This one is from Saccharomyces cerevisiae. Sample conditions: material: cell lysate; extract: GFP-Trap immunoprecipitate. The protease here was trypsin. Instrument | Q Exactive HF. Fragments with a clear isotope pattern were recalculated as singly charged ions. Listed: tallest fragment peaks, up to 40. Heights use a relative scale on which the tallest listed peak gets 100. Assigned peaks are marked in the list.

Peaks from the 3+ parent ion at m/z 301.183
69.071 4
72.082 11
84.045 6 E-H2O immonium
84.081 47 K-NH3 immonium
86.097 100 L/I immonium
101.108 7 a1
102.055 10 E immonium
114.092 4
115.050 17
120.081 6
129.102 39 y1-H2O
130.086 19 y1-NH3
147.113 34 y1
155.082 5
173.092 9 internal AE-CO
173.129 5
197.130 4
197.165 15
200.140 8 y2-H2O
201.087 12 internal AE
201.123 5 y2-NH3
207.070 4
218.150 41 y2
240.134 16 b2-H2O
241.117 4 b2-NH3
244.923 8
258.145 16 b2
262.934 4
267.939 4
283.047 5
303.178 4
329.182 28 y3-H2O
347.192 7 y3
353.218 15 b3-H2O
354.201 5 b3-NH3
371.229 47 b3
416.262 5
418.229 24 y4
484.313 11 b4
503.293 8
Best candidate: KEILAEAK
Certainty: 0.99
Mods: none; Chemical formula: C40H72N10O13; Intensity explained: 82%; From protein: Immunoglobulin G-binding protein A (spa, P38507); Organism: Staphylococcus aureus; Observed mass: 900.527 Da; Peptide ends: one end was not made by the enzyme